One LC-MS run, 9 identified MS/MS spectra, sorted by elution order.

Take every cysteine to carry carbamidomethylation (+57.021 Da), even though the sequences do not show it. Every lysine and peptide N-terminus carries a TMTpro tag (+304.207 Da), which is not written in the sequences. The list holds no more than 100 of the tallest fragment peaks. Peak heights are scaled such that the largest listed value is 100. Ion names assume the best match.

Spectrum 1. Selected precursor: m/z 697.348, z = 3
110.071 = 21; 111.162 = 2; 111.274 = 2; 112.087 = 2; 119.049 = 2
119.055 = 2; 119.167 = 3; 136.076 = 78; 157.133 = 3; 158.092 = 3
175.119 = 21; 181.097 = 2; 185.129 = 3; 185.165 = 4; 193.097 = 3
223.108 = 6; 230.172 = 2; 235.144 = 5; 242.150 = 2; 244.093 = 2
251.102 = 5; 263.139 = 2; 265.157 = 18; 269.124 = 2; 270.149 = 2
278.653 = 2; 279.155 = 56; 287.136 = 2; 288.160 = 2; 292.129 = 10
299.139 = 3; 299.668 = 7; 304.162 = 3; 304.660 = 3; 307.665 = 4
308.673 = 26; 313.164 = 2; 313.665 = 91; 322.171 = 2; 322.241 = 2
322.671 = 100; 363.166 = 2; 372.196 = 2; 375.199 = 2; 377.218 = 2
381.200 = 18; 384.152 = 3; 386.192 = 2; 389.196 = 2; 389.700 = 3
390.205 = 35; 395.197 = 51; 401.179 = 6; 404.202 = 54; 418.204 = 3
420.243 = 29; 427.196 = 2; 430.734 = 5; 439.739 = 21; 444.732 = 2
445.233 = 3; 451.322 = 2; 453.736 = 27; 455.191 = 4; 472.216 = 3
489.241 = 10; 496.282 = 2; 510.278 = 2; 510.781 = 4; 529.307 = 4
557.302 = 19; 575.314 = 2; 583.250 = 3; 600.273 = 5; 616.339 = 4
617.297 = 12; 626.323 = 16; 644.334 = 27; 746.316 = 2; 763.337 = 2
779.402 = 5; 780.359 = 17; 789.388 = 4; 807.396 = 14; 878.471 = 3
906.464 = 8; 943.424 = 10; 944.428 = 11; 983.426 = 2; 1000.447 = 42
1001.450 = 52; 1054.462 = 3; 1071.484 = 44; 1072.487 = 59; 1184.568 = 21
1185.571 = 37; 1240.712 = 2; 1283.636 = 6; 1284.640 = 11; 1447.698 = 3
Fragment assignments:
110.071	imm H
112.087	imm R-NH3
136.076	imm Y
157.133	int IA-CO
158.092	y1-NH3
175.119	y1
185.129	int IA
223.108	int SY-CO
235.144	int YV-CO
242.150	int IAG
244.093	int NE
251.102	int SY
263.139	int YV
270.149	b2-H2O++
279.155	b2++
287.136	y2-NH3
292.129	int YQ
304.162	y2
313.665	b3-H2O++
322.671	b3++
363.166	int YQA
384.152	int GYY
395.197	b4-H2O++
401.179	y3-NH3
404.202	b4++
418.204	y3
420.243	b1
444.732	b5-H2O++
453.736	b5++
455.191	int YYQ
472.216	y7++
489.241	y4
510.278	b6++
529.307	a2
557.302	b2
600.273	y5-NH3
616.339	a3
617.297	y5
626.323	b3-H2O
644.334	b3
763.337	y6-NH3
779.402	a4
780.359	y6
789.388	b4-H2O
807.396	b4
878.471	a5
906.464	b5
943.424	y7
944.428	y7 13C
983.426	y8-NH3
1000.447	y8
1001.450	y8 13C
1054.462	y9-NH3
1071.484	y9
1072.487	y9 13C
1184.568	y10
1283.636	y11
Best candidate: DHSYVIAGYYQANER
Match confidence: 0.99
Explained intensity: 80%

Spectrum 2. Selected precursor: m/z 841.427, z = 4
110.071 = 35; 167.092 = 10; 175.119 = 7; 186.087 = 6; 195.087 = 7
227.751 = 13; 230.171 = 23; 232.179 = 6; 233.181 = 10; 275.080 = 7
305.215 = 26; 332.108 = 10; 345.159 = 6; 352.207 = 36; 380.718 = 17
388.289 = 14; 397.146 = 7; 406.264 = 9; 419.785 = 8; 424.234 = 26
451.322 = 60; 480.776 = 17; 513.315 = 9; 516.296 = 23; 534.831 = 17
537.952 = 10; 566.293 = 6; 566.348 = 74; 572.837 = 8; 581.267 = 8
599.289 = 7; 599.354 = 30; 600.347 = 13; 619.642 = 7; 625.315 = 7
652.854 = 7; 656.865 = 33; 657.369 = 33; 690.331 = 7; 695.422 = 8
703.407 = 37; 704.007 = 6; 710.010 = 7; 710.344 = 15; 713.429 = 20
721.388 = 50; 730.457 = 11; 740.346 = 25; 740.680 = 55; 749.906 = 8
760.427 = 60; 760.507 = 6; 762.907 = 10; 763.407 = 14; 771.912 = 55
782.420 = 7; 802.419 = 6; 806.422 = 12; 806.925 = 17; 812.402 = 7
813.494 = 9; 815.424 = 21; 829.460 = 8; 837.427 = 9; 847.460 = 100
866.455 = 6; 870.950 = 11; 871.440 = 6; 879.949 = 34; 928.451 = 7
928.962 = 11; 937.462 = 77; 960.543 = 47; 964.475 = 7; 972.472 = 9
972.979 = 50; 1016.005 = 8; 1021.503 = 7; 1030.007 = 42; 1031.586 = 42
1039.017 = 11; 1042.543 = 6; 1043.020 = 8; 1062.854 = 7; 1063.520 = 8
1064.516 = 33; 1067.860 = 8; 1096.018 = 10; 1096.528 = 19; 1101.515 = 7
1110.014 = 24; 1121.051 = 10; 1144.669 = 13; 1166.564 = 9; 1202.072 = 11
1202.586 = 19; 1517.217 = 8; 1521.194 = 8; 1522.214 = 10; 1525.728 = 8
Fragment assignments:
110.071	imm H
167.092	int GH-CO
186.087	int AN
195.087	int GH
275.080	int NC
305.215	whole tag
332.108	int SED
345.159	int CLA
352.207	y3++
380.718	y4++
397.146	int SGHD
406.264	b1
419.785	b2++
424.234	y5++
451.322	y1
480.776	y6++
516.296	y7++
534.831	b4++
566.348	y2
572.837	y8++
599.354	b5++
652.854	y9++
656.865	b6++
657.369	b6++ 13C
703.407	y3
721.388	b7++
760.427	y4
762.907	b8-H2O++
763.407	b8-NH3++
771.912	b8++
806.422	b9-H2O++
806.925	b9-NH3++
815.424	b9++
829.460	y5-H2O
847.460	y5
870.950	b10-H2O++
871.440	b10-NH3++
879.949	b10++
928.451	b11-H2O++
937.462	b11++
960.543	y6
964.475	b12-NH3++
972.979	b12++
1030.007	b13++
1031.586	y7
1101.515	b14-NH3++
1110.014	b14++
1144.669	y8
1166.564	b15++
1202.072	b16++
Best candidate: TKTEEDETSEDANCLALSGHDK
Match confidence: 0.99
Explained intensity: 70%

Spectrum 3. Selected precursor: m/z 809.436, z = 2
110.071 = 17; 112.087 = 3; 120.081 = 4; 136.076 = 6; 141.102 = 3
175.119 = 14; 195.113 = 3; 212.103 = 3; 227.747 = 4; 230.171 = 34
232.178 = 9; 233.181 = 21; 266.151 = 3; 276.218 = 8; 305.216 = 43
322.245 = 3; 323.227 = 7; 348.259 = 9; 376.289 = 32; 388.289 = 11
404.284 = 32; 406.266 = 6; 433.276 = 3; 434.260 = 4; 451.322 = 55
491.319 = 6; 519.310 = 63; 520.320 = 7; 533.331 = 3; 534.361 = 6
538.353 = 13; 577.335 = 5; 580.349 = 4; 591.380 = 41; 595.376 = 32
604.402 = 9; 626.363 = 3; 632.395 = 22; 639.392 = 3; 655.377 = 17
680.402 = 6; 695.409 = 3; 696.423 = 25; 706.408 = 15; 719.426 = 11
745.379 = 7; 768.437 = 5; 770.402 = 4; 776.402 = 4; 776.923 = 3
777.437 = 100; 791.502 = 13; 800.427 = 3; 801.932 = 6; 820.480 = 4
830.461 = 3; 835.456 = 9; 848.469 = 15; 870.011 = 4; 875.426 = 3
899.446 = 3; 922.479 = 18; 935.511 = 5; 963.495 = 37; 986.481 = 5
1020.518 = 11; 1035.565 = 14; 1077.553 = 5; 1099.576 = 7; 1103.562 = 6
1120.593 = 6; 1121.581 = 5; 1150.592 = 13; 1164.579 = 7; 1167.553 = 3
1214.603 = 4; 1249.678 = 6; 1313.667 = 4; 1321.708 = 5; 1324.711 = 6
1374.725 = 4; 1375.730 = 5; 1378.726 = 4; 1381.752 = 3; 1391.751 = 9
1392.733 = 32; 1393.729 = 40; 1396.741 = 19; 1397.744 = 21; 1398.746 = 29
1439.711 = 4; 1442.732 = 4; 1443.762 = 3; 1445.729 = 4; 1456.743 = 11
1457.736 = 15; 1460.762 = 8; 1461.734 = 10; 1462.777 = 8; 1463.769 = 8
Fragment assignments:
305.216	whole tag
376.289	a1
404.284	b1
451.322	y1
491.319	a2
519.310	b2
534.361	y2-CH4SO
580.349	y2-H2O
591.380	y3-CH4SO
604.402	a3
632.395	b3
655.377	y3
706.408	y4-CH4SO
719.426	b4
770.402	y4
777.437	precursor-CH4SO++
800.427	precursor-H2O++
820.480	a5
830.461	b5-H2O
848.469	b5
899.446	y5
922.479	y6-CH4SO
963.495	b6
986.481	y6
1020.518	b7
1035.565	y7-CH4SO
1103.562	b8-CH4SO
1150.592	y8-CH4SO
1167.553	b8
Best candidate: VDISEDGM(ox)K
Match confidence: 0.99
Explained intensity: 49%

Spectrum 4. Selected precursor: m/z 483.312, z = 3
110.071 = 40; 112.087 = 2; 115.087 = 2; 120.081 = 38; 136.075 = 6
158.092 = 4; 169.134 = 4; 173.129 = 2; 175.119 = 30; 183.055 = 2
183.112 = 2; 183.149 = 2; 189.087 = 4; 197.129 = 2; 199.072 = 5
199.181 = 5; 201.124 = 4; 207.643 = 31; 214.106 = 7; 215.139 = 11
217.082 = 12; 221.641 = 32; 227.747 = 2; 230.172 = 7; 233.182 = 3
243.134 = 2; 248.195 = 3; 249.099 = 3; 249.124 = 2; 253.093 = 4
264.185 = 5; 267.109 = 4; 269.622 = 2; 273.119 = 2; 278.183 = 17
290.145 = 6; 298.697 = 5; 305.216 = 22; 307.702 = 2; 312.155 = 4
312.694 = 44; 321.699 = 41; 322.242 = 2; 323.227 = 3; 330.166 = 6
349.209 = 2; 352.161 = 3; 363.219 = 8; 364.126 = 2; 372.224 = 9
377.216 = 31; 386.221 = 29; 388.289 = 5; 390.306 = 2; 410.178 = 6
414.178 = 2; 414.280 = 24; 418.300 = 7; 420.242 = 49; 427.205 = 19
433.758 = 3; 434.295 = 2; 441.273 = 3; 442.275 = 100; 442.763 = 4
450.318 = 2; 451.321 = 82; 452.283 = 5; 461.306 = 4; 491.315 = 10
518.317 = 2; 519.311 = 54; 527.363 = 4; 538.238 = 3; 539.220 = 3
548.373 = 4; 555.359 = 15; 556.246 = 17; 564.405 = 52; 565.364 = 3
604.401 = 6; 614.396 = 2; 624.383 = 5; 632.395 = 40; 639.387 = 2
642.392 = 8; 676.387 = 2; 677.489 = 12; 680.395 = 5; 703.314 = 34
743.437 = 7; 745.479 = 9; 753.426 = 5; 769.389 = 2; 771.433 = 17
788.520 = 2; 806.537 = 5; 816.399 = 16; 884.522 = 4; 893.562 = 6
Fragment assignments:
110.071	imm H
173.129	int LS-CO
183.112	int LS-H2O
189.087	int SE-CO
199.072	int SE-H2O
201.124	int LS
215.139	int EL-CO
217.082	int SE
221.641	b1++
243.134	int EL
278.183	b2++
305.216	whole tag
312.155	int LSE-H2O
312.694	b3-H2O++
321.699	b3++
330.166	int LSE
377.216	b4-H2O++
386.221	b4++
414.280	a1
433.758	b5-H2O++
434.295	y1-NH3
442.275	b1
442.763	b5++
451.321	y1
527.363	a2
555.359	b2
564.405	y2
614.396	a3
624.383	b3-H2O
642.392	b3
677.489	y3
743.437	a4
753.426	b4-H2O
771.433	b4
788.520	y4-H2O
806.537	y4
884.522	b5
893.562	y5
Best candidate: HLSELLK
Match confidence: 0.98
Explained intensity: 56%

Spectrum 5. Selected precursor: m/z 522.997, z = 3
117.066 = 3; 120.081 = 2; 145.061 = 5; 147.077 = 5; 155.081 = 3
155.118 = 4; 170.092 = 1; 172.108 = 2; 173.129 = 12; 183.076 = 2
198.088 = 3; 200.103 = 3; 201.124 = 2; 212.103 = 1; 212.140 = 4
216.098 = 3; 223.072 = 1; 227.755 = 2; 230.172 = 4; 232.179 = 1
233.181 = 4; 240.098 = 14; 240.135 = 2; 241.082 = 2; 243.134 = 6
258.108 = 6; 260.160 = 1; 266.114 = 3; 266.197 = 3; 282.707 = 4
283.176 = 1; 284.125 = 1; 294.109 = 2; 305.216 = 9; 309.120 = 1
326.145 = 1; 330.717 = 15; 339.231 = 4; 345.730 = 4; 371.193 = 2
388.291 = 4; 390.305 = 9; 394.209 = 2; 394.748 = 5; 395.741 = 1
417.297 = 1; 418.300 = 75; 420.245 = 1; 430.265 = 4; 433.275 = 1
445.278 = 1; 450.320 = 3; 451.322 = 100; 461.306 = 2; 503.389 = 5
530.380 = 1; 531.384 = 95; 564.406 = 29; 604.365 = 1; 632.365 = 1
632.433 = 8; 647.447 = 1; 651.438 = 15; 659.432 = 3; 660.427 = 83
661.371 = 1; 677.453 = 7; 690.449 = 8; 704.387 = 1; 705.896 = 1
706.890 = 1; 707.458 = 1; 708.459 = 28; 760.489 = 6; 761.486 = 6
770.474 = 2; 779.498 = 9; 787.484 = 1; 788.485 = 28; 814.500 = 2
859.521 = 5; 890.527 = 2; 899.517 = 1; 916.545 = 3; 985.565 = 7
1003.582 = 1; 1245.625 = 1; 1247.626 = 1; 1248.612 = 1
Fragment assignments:
117.066	int GS-CO
145.061	int GS
172.108	int QA-CO
173.129	int SL-CO
198.088	int AGS-H2O
200.103	int QA
201.124	int SL
216.098	int AGS
240.098	int EQ-H2O
243.134	int LE
258.108	int EQ
282.707	y2++
305.216	whole tag
345.730	y4-H2O++
371.193	int LEQ
390.305	a1
418.300	b1
445.278	y6-H2O++
451.322	y1
503.389	a2
531.384	b2
564.406	y2
632.433	a3
651.438	y3
660.427	b3
690.449	y4-H2O
708.459	y4
760.489	a4
761.486	y5-H2O
770.474	b4-H2O
779.498	y5
788.485	b4
859.521	b5
890.527	y6-NH3
899.517	b6-NH3
916.545	b6
985.565	b7-H2O
1003.582	b7
Best candidate: LLEQAGSLK
Match confidence: 0.99
Explained intensity: 83%

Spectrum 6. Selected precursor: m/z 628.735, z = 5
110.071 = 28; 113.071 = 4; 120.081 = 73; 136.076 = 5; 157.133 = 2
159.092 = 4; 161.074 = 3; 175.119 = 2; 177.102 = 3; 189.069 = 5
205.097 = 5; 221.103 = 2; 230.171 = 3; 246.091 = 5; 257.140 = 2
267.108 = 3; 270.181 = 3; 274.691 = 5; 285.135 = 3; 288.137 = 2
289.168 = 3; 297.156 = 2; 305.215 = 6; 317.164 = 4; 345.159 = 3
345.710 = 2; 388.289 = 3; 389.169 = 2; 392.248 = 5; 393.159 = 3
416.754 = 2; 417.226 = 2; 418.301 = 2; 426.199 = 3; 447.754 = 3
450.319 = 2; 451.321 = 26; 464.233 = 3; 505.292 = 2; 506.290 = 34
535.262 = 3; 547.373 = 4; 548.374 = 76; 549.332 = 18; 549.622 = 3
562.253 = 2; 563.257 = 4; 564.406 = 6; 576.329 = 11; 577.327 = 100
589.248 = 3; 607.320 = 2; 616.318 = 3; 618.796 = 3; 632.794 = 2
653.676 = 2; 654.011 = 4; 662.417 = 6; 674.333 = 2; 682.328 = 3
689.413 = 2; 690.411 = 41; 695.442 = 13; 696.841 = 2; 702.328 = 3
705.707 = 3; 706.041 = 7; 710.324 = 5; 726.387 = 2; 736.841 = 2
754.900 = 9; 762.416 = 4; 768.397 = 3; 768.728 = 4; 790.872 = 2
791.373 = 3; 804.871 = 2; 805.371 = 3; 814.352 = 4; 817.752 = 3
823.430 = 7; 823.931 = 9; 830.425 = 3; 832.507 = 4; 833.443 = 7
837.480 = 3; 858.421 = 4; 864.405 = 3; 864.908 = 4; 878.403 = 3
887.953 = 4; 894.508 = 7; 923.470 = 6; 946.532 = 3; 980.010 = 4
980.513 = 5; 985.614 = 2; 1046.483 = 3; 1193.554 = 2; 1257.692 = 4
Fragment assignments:
110.071	imm H
120.081	imm F
161.074	int GM-CO
177.102	int FG-CO
189.069	int GM
205.097	int FG
246.091	int GMG
257.140	int HF-CO
267.108	int EH
270.181	int GVL
274.691	y2++
285.135	int HF
288.137	int MGV
297.156	int PAQ
305.215	whole tag
345.159	int GMGV
389.169	int HGGH
392.248	b1
393.159	int FGMG
416.754	y4++
426.199	int PAQE
451.321	y1
506.290	b2
548.374	y2
549.332	a3
563.257	int PAQEH
577.327	b3
653.676	y15+++
654.011	y15+++ 13C
662.417	a4
690.411	b4
695.442	y3
705.707	y17+++
706.041	y17+++ 13C
710.324	int PAQEHF
726.387	y10++
754.900	y11++
768.397	y19+++
768.728	y19+++ 13C
823.430	y12++
823.931	y12++ 13C
832.507	y4
837.480	b5
887.953	y13++
894.508	b6
923.470	y14++
980.010	y15++
980.513	y15++ 13C
1257.692	y8
Best candidate: SNAIFGMGVLAEHGGHPAQEHFPK
Match confidence: 0.99
Explained intensity: 78%

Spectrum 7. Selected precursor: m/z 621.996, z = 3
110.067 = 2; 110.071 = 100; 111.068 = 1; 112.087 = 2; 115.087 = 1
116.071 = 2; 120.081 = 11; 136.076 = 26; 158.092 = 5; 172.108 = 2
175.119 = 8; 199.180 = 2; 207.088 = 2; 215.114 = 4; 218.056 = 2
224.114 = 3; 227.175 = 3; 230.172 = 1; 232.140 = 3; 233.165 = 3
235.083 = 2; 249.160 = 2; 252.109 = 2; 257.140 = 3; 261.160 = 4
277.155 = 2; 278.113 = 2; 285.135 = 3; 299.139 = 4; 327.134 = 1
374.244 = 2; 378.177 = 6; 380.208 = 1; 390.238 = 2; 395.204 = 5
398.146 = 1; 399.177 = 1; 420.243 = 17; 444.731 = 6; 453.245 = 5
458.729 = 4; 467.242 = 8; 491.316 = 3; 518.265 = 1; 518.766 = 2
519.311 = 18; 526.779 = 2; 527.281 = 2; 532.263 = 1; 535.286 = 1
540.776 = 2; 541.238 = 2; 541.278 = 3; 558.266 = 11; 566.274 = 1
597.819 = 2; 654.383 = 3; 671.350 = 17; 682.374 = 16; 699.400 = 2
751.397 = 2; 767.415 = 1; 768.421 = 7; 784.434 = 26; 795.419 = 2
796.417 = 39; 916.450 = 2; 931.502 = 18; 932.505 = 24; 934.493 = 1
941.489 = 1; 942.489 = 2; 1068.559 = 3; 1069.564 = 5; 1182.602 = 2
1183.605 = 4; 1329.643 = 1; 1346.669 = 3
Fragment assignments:
110.071	imm H
112.087	imm R-NH3
120.081	imm F
136.076	imm Y
158.092	y1-NH3
175.119	y1
199.180	int LL-CO
215.114	y2-NH3
224.114	int NH-CO
227.175	int LL
232.140	y2
233.165	int FL-CO
249.160	int LY-CO
252.109	int NH
257.140	int HF-CO
261.160	int FL
277.155	int LY
278.113	int YN
285.135	int HF
299.139	int YY-CO
327.134	int YY
374.244	int FLL
378.177	y3-NH3
390.238	int LLY
395.204	y3
399.177	int NHF
420.243	b1
458.729	b5-NH3++
467.242	b5++
491.316	a2
519.311	b2
532.263	b6-NH3++
540.776	b6++
541.238	y4-NH3
541.278	b6++ 13C
558.266	y4
654.383	a3
671.350	y5
682.374	b3
767.415	y6-NH3
768.421	a4
784.434	y6
796.417	b4
916.450	b5-NH3
931.502	y7
1068.559	y8
1182.602	y9
Best candidate: DVYNHFLLYYGR
Match confidence: 0.99
Explained intensity: 83%

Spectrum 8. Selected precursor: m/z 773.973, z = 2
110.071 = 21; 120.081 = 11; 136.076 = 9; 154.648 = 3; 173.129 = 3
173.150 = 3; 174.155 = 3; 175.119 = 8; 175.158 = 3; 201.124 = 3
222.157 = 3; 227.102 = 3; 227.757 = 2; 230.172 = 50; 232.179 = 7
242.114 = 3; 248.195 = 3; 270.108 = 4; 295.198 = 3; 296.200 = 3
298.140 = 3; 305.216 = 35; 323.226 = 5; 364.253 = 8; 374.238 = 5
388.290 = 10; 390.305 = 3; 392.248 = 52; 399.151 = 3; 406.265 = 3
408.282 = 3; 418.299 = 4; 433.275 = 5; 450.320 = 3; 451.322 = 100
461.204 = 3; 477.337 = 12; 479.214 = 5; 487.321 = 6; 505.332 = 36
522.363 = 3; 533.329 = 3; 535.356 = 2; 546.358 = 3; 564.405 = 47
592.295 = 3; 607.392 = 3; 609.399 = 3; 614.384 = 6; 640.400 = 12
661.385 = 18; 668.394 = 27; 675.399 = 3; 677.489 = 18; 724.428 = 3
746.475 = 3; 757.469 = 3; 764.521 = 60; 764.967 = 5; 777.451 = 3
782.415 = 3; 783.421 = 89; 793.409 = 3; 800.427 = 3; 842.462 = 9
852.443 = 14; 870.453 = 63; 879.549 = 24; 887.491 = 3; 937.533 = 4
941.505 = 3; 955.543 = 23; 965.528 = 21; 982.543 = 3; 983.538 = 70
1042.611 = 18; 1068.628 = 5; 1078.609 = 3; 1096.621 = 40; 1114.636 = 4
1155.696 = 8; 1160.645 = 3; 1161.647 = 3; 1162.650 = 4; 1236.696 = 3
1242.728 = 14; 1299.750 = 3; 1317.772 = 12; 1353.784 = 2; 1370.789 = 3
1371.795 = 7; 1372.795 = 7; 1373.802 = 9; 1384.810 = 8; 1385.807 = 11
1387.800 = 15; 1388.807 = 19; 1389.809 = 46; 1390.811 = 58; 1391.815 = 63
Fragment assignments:
136.076	imm Y
173.129	int SL-CO
201.124	int SL
305.216	whole tag
364.253	a1
392.248	b1
451.322	y1
477.337	a2
479.214	int LYDS
487.321	b2-H2O
505.332	b2
564.405	y2
640.400	a3
668.394	b3
677.489	y3
764.521	y4
764.967	precursor-H2O++
783.421	b4
842.462	a5
852.443	b5-H2O
870.453	b5
879.549	y5
955.543	a6
965.528	b6-H2O
983.538	b6
1042.611	y6
1068.628	a7
1078.609	b7-H2O
1096.621	b7
1155.696	y7
Best candidate: SLYDSLIK
Match confidence: 0.99
Explained intensity: 60%

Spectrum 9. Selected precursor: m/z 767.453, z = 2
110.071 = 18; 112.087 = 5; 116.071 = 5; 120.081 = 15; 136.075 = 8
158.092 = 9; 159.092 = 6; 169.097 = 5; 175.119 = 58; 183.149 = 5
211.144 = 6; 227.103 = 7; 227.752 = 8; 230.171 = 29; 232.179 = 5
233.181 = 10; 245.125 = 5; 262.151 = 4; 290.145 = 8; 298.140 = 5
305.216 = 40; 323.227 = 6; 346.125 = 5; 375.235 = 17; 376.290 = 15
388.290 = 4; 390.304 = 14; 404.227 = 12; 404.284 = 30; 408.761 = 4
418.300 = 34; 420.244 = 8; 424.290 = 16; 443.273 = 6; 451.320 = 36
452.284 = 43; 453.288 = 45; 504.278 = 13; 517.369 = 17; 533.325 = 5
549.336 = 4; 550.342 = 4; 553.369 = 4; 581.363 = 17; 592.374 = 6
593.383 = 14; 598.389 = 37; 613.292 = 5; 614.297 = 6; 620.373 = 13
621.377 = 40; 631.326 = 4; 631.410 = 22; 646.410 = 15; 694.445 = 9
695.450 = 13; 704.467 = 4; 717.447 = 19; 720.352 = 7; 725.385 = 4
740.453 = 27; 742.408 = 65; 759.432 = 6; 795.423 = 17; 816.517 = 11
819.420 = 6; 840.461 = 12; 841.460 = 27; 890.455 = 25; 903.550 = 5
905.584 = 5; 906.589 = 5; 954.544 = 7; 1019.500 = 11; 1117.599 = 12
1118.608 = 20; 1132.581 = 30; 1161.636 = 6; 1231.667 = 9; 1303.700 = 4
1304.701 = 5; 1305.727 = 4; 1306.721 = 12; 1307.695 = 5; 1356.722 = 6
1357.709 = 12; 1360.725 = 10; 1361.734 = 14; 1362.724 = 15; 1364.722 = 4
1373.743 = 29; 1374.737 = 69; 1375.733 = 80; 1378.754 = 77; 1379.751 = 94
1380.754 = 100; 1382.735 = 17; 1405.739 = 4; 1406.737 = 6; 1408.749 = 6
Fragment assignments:
112.087	imm R-NH3
136.075	imm Y
158.092	y1-NH3
175.119	y1
305.216	whole tag
390.304	a1
404.227	y4
418.300	b1
553.369	a2
581.363	b2
613.292	y6-NH3
694.445	b3
840.461	y8
Best candidate: LYIPLPEASAR
Match confidence: 0.90
Explained intensity: 13%

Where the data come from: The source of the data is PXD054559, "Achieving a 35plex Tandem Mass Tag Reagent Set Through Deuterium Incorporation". Taxon: Homo sapiens. Sample conditions: material: cells. Proteolysis: trypsin. The fragmentation method was HCD.